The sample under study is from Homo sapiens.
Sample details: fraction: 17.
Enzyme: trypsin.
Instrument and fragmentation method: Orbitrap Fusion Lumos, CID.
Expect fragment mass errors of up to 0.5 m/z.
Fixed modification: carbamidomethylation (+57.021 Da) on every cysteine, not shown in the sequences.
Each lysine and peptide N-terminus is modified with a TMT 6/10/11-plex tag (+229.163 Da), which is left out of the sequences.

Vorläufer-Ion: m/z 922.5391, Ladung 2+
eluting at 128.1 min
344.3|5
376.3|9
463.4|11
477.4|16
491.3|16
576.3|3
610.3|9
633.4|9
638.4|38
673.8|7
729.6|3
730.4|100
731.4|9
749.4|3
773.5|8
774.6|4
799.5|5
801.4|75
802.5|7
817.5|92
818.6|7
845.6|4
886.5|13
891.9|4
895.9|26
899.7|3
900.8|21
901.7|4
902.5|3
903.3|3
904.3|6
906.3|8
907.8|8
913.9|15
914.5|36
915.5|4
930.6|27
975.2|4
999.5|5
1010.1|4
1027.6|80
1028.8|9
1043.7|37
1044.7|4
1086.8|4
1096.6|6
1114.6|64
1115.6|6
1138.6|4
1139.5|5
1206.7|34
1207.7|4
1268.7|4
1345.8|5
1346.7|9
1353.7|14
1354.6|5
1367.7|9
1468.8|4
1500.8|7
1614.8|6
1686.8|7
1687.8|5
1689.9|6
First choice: NFFYIISPGVTK (confident)
Modified residues: only the fixed ones
Calculated monoisotopic mass: 1843.0650 Da
Matched intensity: 82%
Bonds covered: 11 of 11
Ion assignments: 344.3 -> b1, 376.3 -> y1, 463.4 -> a2, 477.4 -> y2, 491.3 -> b2, 576.3 -> y3, 610.3 -> a3, 633.4 -> y4, 638.4 -> b3, 730.4 -> y5, 731.4 -> y5 13C, 773.5 -> a4, 799.5 -> y6-H2O, 801.4 -> b4, 802.5 -> b4 13C, 817.5 -> y6, 818.6 -> y6 13C, 886.5 -> a5, 913.9 -> p-H2O++, 914.5 -> b5, 915.5 -> b5 13C, 930.6 -> y7, 999.5 -> a6, 1027.6 -> b6, 1043.7 -> y8, 1044.7 -> y8 13C, 1096.6 -> b7-H2O, 1114.6 -> b7, 1115.6 -> b7 13C, 1206.7 -> y9, 1207.7 -> y9 13C, 1268.7 -> b9, 1353.7 -> y10, 1354.6 -> y10 13C, 1367.7 -> b10, 1468.8 -> b11, 1500.8 -> y11